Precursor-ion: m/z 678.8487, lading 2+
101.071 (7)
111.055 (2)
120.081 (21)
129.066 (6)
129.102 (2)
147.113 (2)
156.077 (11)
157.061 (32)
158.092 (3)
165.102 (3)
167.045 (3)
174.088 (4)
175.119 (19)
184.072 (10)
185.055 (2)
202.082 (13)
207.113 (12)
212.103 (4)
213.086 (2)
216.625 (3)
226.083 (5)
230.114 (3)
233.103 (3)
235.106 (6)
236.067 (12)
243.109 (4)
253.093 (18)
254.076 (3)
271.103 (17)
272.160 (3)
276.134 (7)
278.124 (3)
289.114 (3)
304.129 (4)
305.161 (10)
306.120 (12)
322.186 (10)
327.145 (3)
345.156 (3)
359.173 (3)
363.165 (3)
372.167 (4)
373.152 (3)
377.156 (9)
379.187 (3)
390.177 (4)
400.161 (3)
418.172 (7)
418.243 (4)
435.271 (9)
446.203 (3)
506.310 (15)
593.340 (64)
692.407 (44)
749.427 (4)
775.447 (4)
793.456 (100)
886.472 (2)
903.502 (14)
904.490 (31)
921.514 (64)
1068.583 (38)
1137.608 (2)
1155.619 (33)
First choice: [+57.0215]-GSSFQTVSALFR
Chance of being right: 70%
Precursor neutral mass: 1355.683 Da
Interpreted peaks: y7 793.456, y5 593.340, y8 921.514, y6 692.407, y9 1068.583, y10 1155.619, y8-NH3 904.490, imm. F 120.081, y1 175.119, b3-H2O 271.103, y4 506.310, y8-H2O 903.502, b2 202.082, int(SF-CO) 207.113, b2-H2O 184.072, y2-NH3 305.161, y2 322.186, y3 435.271, int(FQ) 276.134, imm. Q 101.071, b4-H2O 418.172, int(SF) 235.106, int(QT-H2O) 212.103, a2 174.088, y3-NH3 418.243, y7-H2O 775.447, b3 289.114, int(SFQ-H2O) 345.156, int(SAL) 272.160, int(SFQ) 363.165, int(QT) 230.114, y1-NH3 158.092, y10-H2O 1137.608

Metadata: Organism of origin: Mus musculus. The study asks whether intra-articular senolytic treatment (UBX0101, a p53/MDM2 interaction inhibitor) changes oxidative post-translational modifications (advanced glycation and lipoxidation end products) and protein abundance in knee joint cartilage of young and aged mice with surgically induced osteoarthritis. Young (10 week) and aged (19 month) male mice received anterior cruciate ligament transection and then vehicle or UBX0101 injections, and cartilage proteins were analysed by label-free proteomics. Sample conditions: strain: C57BL/6; material: knee joint cartilage; health: osteoarthritis (anterior cruciate ligament transection). Digestion was done with trypsin. Measurements were performed with Q Exactive HF as the instrument.